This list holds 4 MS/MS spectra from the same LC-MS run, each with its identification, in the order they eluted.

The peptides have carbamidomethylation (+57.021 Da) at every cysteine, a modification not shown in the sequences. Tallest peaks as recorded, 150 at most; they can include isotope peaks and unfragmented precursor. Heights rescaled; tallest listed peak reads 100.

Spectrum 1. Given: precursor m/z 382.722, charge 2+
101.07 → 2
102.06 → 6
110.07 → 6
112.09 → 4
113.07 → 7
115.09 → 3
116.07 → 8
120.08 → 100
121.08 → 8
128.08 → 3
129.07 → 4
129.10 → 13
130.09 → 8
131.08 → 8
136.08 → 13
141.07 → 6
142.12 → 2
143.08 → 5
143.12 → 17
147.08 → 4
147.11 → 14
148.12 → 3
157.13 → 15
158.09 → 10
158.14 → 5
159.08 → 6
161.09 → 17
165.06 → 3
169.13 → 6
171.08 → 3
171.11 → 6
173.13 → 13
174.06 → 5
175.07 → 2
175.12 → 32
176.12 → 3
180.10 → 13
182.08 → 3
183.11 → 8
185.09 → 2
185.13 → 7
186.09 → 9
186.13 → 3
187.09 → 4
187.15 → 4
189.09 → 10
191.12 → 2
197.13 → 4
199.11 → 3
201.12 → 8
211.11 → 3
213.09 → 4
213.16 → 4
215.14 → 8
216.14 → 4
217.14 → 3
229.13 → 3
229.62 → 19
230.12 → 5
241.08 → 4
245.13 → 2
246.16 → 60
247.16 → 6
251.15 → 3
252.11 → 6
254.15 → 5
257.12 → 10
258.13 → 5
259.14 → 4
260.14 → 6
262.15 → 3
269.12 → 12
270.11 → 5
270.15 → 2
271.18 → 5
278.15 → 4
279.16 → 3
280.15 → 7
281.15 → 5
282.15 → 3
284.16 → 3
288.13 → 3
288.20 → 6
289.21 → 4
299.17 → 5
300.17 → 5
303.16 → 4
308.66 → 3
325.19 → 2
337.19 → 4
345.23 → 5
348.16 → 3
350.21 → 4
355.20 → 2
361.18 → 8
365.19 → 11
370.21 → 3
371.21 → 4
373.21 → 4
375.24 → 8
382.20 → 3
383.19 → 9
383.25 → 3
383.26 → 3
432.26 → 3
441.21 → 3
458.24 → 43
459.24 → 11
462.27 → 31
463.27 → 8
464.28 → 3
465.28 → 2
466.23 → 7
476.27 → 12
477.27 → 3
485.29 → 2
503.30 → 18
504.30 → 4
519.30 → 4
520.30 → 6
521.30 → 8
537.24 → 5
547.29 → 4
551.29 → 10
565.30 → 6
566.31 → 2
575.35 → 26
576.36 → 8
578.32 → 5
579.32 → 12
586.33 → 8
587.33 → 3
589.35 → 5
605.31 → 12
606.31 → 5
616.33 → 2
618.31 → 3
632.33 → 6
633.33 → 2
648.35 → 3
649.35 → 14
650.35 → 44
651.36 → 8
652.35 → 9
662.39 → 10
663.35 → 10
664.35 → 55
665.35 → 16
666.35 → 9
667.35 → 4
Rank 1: TSLSSLR at M+1 [secure, 99%]
Theoretical neutral mass: 762.4236 Da | Intensity explained: 15%
Annotated peaks: 112.09 is immonium R-NH3 | 158.09 is y1-NH3 | 161.09 is a2 | 171.08 is b2-H2O | 175.12 is y1 | 176.12 is y1 isotope | 189.09 is b2 | 271.18 is y2-NH3 | 284.16 is b3-H2O | 288.20 is y2 | 373.21 is p-H2O^2+ | 375.24 is y3 | 462.27 is y4 | 463.27 is y4 isotope | 464.28 is y4 2nd isotope | 575.35 is y5 | 576.36 is y5 isotope | 662.39 is y6

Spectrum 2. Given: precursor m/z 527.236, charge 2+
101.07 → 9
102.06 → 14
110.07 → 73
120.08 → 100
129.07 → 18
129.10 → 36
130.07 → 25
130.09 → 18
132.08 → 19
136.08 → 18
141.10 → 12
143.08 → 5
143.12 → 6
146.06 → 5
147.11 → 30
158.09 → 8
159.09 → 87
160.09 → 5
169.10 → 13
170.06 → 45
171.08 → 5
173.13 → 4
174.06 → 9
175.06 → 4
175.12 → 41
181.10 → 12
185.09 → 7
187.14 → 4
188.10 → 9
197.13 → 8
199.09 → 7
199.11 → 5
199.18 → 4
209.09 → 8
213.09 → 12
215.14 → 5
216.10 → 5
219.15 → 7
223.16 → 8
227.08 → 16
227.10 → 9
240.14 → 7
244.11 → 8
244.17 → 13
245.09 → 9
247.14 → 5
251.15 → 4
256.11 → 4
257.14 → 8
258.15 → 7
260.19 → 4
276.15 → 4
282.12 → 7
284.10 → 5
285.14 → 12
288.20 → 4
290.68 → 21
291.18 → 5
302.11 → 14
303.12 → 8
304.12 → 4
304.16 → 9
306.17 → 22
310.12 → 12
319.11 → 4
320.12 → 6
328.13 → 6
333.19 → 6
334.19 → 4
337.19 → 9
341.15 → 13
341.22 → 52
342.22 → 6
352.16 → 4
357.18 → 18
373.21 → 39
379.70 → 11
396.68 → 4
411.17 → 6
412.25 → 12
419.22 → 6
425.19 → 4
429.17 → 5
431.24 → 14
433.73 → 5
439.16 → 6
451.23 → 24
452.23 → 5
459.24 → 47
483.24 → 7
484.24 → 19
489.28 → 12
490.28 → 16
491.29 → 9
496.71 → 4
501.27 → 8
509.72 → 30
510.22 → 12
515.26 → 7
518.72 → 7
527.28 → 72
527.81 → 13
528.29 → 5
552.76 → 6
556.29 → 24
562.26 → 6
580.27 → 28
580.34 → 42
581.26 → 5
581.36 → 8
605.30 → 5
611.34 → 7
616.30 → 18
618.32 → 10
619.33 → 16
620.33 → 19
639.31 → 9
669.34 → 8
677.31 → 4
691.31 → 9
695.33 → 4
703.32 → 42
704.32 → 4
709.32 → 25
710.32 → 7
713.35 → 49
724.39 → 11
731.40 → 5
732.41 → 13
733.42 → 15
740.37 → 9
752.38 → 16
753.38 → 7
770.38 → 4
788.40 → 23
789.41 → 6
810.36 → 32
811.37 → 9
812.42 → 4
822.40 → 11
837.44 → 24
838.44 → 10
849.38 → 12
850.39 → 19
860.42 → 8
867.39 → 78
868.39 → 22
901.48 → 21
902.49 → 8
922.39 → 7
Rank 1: WGTEEFER [secure, 99%]
Theoretical neutral mass: 1052.4563 Da | Intensity explained: 25%
Annotated peaks: 102.06 is immonium E | 120.08 is immonium F | 158.09 is y1-NH3 | 159.09 is immonium W | 160.09 is immonium W isotope | 175.12 is y1 | 244.11 is b2 | 282.12 is y4-NH3^2+ | 304.16 is y2 | 396.68 is y6-H2O^2+ | 425.19 is y7-H2O^2+ | 451.23 is y3 | 452.23 is y3 isotope | 518.72 is p-NH3^2+ | 562.26 is y4-H2O | 580.27 is y4 | 691.31 is y5-H2O | 709.32 is y5 | 710.32 is y5 isotope | 810.36 is y6 | 811.37 is y6 isotope | 849.38 is y7-H2O | 867.39 is y7 | 868.39 is y7 isotope

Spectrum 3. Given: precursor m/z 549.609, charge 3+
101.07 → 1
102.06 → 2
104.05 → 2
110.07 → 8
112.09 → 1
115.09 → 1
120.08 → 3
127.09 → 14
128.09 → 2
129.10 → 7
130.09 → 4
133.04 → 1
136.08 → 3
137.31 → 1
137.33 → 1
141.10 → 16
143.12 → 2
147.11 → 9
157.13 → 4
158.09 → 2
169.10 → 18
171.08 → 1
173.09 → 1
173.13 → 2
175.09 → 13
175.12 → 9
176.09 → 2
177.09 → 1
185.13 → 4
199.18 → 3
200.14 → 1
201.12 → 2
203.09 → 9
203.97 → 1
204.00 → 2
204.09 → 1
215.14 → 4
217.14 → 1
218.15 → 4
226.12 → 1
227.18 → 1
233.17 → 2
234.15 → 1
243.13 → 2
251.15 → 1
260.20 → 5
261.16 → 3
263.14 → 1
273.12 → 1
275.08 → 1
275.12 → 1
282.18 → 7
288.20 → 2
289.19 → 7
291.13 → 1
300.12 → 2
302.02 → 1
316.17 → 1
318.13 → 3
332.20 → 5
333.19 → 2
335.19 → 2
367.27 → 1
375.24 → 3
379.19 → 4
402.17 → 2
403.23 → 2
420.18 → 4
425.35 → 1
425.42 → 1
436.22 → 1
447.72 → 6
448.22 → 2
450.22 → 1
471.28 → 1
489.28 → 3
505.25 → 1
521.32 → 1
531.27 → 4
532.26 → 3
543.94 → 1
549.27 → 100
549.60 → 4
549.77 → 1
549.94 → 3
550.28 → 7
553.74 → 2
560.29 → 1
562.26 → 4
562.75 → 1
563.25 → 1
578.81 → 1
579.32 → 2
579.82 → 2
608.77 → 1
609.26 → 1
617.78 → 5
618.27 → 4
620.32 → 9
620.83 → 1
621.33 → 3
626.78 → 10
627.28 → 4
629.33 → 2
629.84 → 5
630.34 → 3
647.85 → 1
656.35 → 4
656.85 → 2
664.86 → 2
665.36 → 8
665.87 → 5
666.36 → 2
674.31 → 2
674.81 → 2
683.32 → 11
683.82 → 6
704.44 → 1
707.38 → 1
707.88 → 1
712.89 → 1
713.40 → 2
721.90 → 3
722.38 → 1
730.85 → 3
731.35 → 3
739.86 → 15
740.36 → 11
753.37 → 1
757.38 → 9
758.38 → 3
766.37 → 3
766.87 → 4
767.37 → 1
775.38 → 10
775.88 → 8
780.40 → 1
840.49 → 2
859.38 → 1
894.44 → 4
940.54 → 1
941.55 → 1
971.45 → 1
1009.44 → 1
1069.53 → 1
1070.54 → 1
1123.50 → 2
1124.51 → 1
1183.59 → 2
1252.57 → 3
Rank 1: PALIENDHHMNSIR [secure, 99%]
Theoretical neutral mass: 1645.7995 Da | Intensity explained: 42%
Annotated peaks: 102.06 is immonium E | 104.05 is immonium M | 110.07 is immonium H | 112.09 is immonium R-NH3 | 141.10 is a2 | 157.13 is internal AL-CO | 158.09 is y1-NH3 | 169.10 is b2 | 173.13 is internal SI-CO | 175.12 is y1 | 185.13 is internal AL | 199.18 is internal LI-CO | 201.12 is internal SI | 215.14 is internal IE-CO | 227.18 is internal LI | 243.13 is internal IE | 282.18 is b3 | 288.20 is y2 | 375.24 is y3 | 379.19 is y6^2+ | 447.72 is y7^2+ | 448.22 is y7^2+ isotope | 489.28 is y4 | 505.25 is b9-H2O^2+ | 553.74 is y9-NH3^2+ | 562.26 is y9^2+ | 617.78 is y10-H2O^2+ | 618.27 is y10-H2O^2+ isotope | 620.32 is y5 | 621.33 is y5 isotope | 626.78 is y10^2+ | 627.28 is y10^2+ isotope | 674.31 is y11-H2O^2+ | 674.81 is y11-NH3^2+ | 683.32 is y11^2+ | 683.82 is y11^2+ isotope | 730.85 is y12-H2O^2+ | 731.35 is y12-NH3^2+ | 739.86 is y12^2+ | 740.36 is y12^2+ isotope | 753.37 is b7 | 757.38 is y6 | 758.38 is y6 isotope | 766.37 is y13-H2O^2+ | 766.87 is y13-NH3^2+ | 767.37 is y13-NH3^2+ isotope | 775.38 is y13^2+ | 775.88 is y13^2+ isotope | 894.44 is y7 | 1123.50 is y9 | 1124.51 is y9 isotope

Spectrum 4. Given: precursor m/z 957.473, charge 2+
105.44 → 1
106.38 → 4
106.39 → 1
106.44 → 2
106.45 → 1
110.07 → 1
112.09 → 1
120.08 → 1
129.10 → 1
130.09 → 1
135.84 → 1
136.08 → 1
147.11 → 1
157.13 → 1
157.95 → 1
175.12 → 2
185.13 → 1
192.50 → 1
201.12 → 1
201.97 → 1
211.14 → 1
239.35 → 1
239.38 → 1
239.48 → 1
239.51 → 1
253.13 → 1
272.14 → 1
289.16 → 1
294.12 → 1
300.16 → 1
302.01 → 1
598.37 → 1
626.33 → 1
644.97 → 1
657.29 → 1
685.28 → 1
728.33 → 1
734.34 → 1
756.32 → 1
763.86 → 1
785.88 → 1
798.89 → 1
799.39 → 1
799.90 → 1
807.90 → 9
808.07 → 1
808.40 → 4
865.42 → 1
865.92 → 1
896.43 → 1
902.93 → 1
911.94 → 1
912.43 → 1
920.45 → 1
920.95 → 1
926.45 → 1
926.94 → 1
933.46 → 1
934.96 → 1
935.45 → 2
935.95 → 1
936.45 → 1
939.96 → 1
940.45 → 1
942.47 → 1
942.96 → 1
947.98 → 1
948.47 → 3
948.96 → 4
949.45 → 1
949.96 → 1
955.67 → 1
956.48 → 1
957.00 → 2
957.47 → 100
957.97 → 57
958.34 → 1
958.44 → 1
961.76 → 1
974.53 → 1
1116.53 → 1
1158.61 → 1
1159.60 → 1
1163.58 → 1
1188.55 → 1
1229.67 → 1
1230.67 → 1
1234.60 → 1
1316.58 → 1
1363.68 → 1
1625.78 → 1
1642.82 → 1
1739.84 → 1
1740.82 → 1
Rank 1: ALDFSEAPSFTQPLVNR with a sodium ion in place of a proton (+21.982 Da) (unlocalised) [probable, 90%]
Annotated peaks: 112.09 is immonium R-NH3 | 120.08 is immonium F | 157.13 is a2 | 175.12 is y1 | 185.13 is b2 | 211.14 is internal PL | 272.14 is y2-NH3 | 289.16 is y2 | 300.16 is b3 | 598.37 is y5 | 657.29 is a6 | 685.28 is b6 | 728.33 is a7 | 756.32 is b7 | 798.89 is y14-H2O^2+ | 799.39 is y14-NH3^2+ | 799.90 is y14-NH3^2+ isotope | 807.90 is y14^2+ | 808.40 is y14^2+ isotope | 865.42 is y15^2+ | 865.92 is y15^2+ isotope | 948.47 is p-H2O^2+ | 948.96 is p-NH3^2+ | 957.47 is p^2+ | 957.97 is p^2+ isotope | 974.53 is y8 | 1158.61 is y10 | 1229.67 is y11 | 1230.67 is y11 isotope | 1316.58 is b12 | 1363.68 is y12-NH3 | 1625.78 is b15 | 1739.84 is b16

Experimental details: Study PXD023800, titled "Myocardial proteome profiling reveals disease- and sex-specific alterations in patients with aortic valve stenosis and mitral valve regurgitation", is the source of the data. Taxonomy: Homo sapiens. SDS lysis, bead homogenisation, SP3 clean-up, trypsin/LysC digestion, StageTips; pooled peptide reference; nanoLC C18 200-min gradient; Q Exactive HF-X Top20 DDA (reference) or Orbitrap Fusion (individual samples); label-free. Experimental condition: run type: pooled QC; method: Q Exactive HF-X, label-free data-dependent acquisition, unfractionated. Enzyme used for proteolysis: trypsin. The fragments were produced by HCD.